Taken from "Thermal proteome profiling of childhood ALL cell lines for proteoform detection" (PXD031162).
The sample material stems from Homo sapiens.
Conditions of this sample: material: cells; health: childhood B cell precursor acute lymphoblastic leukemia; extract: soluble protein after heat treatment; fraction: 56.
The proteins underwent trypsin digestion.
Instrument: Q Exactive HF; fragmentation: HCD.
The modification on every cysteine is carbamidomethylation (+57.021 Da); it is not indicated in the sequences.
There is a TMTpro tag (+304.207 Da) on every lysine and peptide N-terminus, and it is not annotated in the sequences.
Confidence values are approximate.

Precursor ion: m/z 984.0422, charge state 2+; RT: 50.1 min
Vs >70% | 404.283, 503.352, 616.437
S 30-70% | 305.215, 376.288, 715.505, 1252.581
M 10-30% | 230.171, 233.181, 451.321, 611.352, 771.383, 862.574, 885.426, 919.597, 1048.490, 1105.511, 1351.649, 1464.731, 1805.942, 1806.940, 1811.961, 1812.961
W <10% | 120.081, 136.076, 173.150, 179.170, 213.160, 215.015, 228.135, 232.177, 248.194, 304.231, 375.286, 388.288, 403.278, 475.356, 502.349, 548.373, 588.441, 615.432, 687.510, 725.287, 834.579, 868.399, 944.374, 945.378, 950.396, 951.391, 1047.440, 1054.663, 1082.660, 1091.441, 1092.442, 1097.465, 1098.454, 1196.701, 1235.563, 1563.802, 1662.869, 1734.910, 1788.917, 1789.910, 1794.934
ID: VVLVFGYNCCK
ID confidence: 0.99
Could also be: -
Elemental formula: C77[13C]14H145N17[15N]4O22S2
Calculated monoisotopic mass: 1966.0666 Da
Precursor neutral mass: 1966.070 Da
What each peak is: 404.283 is b_1; 503.352 is b_2; 616.437 is b_3; 715.505 is b_4; 376.288 is a_1; 1252.581 is y_7; 305.215 is cleaved tag; 451.321 is y_1; 1105.511 is y_6; 885.426 is y_4; 771.383 is y_3; 611.352 is y_2; 862.574 is b_5; 1351.649 is y_8; 1464.731 is y_9; 919.597 is b_6; 1048.490 is y_5; 1563.802 is y_10; 687.510 is a_4; 588.441 is a_3; 475.356 is a_2; 1082.660 is b_7; 834.579 is a_5; 1196.701 is b_8; 868.399 is y_4-NH3; 1054.663 is a_7; 1235.563 is y_7-NH3; 136.076 is Imm-Y; 120.081 is Imm-F; 213.160 is internal VL